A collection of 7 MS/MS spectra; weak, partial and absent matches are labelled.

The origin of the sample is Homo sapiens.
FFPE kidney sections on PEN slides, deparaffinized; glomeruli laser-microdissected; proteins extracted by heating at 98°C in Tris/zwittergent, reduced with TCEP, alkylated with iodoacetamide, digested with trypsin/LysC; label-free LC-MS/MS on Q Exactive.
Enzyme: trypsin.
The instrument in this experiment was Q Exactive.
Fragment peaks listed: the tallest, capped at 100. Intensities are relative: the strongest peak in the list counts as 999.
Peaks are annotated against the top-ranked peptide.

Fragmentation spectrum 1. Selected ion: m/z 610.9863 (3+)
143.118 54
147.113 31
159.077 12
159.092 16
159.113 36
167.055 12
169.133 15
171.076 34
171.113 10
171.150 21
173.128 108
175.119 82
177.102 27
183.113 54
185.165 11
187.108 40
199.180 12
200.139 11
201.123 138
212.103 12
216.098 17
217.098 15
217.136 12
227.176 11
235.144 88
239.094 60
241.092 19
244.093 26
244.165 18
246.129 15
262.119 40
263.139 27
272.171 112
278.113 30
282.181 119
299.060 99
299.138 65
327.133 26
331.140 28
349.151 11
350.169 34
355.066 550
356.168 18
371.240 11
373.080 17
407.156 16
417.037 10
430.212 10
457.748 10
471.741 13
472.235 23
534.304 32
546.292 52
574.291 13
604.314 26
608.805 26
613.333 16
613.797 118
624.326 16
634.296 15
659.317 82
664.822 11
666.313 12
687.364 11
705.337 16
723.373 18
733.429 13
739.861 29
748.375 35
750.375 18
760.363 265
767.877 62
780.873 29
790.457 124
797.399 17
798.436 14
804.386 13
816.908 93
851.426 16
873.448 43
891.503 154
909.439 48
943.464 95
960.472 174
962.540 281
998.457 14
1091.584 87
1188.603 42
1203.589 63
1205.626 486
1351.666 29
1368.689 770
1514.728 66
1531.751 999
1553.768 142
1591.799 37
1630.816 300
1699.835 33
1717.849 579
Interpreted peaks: 159.077 internal TG, 159.113 internal SV-28, 173.128 a2, 175.119 y1, 183.113 b2-18, 187.108 internal SV, 200.139 internal GK[Methyl], 201.123 b2, 216.098 internal TGG, 235.144 internal VY-28, 244.093 internal NE, 263.139 internal VY, 272.171 y2, 278.113 internal YN, 282.181 b3-18, 299.138 internal YY-28, 327.133 internal YY, 350.169 internal SVY, 371.240 y3, 407.156 internal YNE, 534.304 y4, 546.292 y10(2+), 733.429 y6, 790.457 y7, 891.503 y8, 962.540 y9, 1091.584 y10, 1188.603 y11-17, 1205.626 y11, 1351.666 y12-17, 1368.689 y12, 1514.728 y13-17, 1531.751 y13, 1630.816 y14, 1699.835 y15-18, 1717.849 y15
Peptide call: ISVYYNEATGGK[Methyl]YVPR (85%)

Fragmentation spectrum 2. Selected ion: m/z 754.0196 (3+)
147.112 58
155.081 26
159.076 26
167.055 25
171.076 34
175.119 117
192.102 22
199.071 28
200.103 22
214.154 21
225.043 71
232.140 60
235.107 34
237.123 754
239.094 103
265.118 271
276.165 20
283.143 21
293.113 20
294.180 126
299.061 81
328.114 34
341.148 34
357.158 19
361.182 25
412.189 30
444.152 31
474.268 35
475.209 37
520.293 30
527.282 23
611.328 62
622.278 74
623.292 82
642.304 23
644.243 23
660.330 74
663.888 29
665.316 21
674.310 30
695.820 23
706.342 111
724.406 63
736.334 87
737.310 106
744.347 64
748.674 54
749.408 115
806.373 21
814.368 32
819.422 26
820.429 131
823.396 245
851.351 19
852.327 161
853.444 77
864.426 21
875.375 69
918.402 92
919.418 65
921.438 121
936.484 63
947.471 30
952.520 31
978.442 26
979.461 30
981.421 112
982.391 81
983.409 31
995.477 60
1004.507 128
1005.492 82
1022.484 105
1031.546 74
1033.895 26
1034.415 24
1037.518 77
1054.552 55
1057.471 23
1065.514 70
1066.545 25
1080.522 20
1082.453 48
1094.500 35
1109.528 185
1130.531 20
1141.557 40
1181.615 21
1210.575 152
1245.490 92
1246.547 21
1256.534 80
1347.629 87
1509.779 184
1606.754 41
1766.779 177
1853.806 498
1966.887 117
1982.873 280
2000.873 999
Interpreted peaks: 147.112 y1, 159.076 b2, 294.180 y2, 706.342 y6, 806.373 b15(2+), 819.422 y7, 919.418 b17(2+), 947.471 y9, 1004.507 y10, 1057.471 b19(2+), 1130.531 precursor(2+), 1141.557 y11, 1256.534 b10, 1966.887 b18
Peptide call: ASFNH[Carbamidomethyl]FDKDHGGALGPEEFK (20%) / [Carbamidomethyl]-ASFNHFDKDHGGALGPEEFK (10%) / ASFNHFDK[Carbamidomethyl]DHGGALGPEEFK (5%)
The peaks do not settle the modification site.

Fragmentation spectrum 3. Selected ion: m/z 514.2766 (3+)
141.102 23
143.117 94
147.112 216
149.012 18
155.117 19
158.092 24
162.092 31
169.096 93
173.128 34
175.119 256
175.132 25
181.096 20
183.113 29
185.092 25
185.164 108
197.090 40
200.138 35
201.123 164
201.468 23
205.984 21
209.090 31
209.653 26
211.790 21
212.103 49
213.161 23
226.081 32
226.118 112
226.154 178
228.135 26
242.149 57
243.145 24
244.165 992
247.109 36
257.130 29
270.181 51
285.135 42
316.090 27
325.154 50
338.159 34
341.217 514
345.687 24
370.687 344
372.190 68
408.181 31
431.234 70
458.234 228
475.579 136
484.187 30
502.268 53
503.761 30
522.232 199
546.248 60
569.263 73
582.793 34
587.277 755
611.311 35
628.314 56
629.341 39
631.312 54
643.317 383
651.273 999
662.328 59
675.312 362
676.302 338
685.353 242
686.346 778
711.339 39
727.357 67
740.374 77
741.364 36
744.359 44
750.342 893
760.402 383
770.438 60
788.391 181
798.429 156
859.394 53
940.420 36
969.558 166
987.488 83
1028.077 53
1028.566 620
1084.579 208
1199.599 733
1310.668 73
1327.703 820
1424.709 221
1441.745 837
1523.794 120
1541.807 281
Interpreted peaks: 147.112 y1, 197.090 b2-17, 226.154 y2-18, 228.135 y4(2+), 244.165 y2, 341.217 y3, 685.353 b6, 969.558 y8, 1084.579 y9, 1199.599 y10, 1310.668 y11-17, 1327.703 y11, 1424.709 y12-17, 1441.745 y12
Peptide call: VNKDDIQK[Methyl]MNPPK (75%)

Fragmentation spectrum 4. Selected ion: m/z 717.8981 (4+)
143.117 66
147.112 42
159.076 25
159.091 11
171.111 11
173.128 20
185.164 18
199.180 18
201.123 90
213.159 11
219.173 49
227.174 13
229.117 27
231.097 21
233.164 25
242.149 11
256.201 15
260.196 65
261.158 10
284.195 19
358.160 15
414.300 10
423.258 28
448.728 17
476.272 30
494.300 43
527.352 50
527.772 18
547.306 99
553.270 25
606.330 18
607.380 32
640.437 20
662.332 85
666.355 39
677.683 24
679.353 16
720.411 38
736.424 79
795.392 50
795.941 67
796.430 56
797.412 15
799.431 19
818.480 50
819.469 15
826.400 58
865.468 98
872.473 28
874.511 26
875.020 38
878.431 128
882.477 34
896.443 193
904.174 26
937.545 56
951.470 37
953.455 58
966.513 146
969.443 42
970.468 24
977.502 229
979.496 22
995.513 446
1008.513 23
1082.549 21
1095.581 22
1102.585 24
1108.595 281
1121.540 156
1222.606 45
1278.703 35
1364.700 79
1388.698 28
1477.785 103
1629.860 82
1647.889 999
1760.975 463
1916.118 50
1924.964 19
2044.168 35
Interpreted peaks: 143.117 internal LG-28, 147.112 y1, 159.076 b2, 171.111 internal LG, 173.128 internal LS-28, 185.164 internal VI-28, 199.180 internal IL-28, 201.123 internal LS, 213.159 internal VI, 227.174 internal IL, 231.097 internal ET, 256.201 internal LK[Methyl], 260.196 y2, 284.195 internal ILG, 448.728 b9(2+), 476.272 y4, 547.306 y5, 553.270 b6, 662.332 y6, 666.355 b7, 736.424 b21(3+), 795.392 b8, 795.941 y14(2+), 872.473 y16-17(2+), 874.511 b17(2+), 875.020 b17(2+)+i, 878.431 b9-18, 896.443 b9, 904.174 y25(3+), 953.455 y8, 977.502 b10-18, 995.513 b10, 1108.595 b11, 1121.540 y10, 1278.703 b13, 1364.700 y12, 1477.785 y13, 1647.889 y15, 1760.975 y16, 1916.118 b19, 2044.168 b20
Peptide call: SALSGHLETVILGLLK[Methyl]TPAQYDASELK (90%)

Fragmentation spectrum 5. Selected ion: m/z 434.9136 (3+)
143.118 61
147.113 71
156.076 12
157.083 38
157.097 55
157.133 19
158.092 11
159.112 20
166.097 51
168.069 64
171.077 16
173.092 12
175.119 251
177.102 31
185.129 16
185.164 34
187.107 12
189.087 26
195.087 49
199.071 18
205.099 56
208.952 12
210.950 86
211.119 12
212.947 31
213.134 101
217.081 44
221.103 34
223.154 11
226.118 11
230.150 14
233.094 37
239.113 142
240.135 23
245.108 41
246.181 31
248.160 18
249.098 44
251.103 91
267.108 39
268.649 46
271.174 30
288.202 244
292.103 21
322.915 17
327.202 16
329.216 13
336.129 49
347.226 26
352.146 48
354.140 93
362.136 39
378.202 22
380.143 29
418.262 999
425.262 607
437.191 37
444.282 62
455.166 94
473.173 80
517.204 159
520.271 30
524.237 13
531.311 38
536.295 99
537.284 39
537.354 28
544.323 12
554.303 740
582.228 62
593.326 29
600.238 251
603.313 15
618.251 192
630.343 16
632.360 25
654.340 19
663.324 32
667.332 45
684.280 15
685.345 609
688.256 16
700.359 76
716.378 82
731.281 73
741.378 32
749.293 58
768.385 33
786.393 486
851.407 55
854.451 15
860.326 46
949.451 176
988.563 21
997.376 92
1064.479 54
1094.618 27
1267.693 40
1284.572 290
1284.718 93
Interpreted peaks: none
Peptide call: no reliable match

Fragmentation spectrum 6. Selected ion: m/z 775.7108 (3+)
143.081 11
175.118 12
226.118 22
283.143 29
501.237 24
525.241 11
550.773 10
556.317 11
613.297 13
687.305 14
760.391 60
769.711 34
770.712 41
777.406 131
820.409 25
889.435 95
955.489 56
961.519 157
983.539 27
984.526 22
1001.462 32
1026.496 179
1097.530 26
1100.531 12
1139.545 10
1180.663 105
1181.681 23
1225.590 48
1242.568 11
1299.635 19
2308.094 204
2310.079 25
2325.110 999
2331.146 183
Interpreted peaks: 175.118 y1, 501.237 b9(2+), 550.773 b10(2+), 613.297 y11(2+), 687.305 b6, 760.391 y6, 769.711 precursor-18(3+), 889.435 y7, 955.489 y17(2+), 1001.462 b9, 1026.496 y8, 1097.530 y9, 1100.531 b10, 1139.545 b11-18, 1225.590 y11, 1299.635 b13, 2325.110 precursor
Peptide call: QSAERN[Deamidated]SNLVGAAHEELQQSR (75%) / QSAERNSN[Deamidated]LVGAAHEELQQSR (10%)
The peaks do not settle the modification site.

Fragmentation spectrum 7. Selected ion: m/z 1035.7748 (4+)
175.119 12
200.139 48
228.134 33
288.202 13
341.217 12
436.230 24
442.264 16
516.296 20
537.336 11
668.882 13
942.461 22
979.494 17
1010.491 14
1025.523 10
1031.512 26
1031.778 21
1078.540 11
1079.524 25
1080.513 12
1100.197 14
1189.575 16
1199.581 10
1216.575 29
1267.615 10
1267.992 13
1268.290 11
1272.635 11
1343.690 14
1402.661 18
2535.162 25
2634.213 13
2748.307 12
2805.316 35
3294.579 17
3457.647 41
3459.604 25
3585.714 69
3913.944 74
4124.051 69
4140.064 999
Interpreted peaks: 175.119 y1, 200.139 a2, 228.134 b2, 288.202 y2, 341.217 b3, 442.264 b4, 537.336 b5-18, 942.461 y7, 1031.512 precursor-17(4+), 1079.524 y8, 1216.575 y9, 1402.661 y10, 2535.162 y19, 3294.579 y26, 3457.647 y27, 3585.714 y28, 4140.064 precursor
Peptide call: [Carbamidomethyl]-GILTLKYPIEHGIITNWDDMEKIWHHTFYNELR (40%)